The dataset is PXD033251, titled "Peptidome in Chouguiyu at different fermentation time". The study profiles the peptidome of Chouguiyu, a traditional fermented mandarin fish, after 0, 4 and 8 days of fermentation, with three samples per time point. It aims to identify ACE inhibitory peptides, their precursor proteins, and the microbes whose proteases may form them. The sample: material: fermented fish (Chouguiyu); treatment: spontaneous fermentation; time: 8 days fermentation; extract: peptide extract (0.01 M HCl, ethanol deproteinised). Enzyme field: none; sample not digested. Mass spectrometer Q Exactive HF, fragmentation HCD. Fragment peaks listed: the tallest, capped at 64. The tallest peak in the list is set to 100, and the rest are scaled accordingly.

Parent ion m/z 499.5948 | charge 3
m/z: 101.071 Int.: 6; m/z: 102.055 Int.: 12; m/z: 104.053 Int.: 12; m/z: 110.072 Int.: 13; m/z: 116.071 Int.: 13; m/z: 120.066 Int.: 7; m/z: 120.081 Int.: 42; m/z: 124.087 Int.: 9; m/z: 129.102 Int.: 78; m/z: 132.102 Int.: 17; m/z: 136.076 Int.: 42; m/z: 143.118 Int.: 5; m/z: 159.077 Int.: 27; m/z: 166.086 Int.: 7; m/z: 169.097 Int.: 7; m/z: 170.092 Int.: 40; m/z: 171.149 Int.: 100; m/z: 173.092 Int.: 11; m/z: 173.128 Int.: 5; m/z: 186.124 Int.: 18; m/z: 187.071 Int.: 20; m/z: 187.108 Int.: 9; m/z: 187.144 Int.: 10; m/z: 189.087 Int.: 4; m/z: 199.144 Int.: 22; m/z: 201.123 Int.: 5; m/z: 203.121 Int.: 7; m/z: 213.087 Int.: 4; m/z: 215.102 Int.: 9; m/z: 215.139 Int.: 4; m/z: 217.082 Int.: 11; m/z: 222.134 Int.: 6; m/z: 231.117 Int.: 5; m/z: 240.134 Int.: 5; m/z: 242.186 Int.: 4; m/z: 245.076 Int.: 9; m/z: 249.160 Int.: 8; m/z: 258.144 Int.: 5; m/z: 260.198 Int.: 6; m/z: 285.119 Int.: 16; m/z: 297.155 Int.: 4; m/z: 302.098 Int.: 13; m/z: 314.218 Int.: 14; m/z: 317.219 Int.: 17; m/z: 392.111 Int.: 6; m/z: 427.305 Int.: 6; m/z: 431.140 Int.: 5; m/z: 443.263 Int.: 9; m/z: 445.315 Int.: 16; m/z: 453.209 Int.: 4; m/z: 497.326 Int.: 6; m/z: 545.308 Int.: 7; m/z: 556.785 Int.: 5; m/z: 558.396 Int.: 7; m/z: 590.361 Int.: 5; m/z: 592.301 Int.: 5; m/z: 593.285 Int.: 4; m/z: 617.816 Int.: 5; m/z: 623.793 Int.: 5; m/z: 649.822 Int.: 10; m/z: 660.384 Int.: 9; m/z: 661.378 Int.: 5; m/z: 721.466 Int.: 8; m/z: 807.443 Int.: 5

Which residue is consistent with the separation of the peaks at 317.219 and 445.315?
They sit 128.096 apart, and that matches lysine (K) (residue mass 128.095).

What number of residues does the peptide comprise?
13 residues long.

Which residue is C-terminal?
Leucine or isoleucine, written L/I.

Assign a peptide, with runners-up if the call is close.
VVDADEM(+15.99)YLKGKL, 99%

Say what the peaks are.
[(102.055, "imm E"), (104.053, "imm M"), (132.102, "y1+"), (136.076, "imm Y"), (171.149, "a2+"), (199.144, "b2+"), (242.186, "y2-H2O+"), (260.198, "y2+"), (302.098, "internal DAD"), (314.218, "internal KGK"), (317.219, "y3+"), (392.111, "internal DEM(+15.99)"), (427.305, "y4-H2O+"), (431.140, "internal DADE"), (445.315, "y4+"), (556.785, "y9++"), (558.396, "y5+"), (592.301, "y10++"), (617.816, "y11-CH4SO++"), (649.822, "y11++"), (721.466, "y6+")]

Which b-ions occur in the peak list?
b2.

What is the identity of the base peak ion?
The peak at m/z 171.149 is the ion a2+, which here means the first 2 residues (VV), charge 1+, minus CO.

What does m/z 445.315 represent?
m/z 445.315 = y4+; the last 4 residues (KGKL), charge 1+.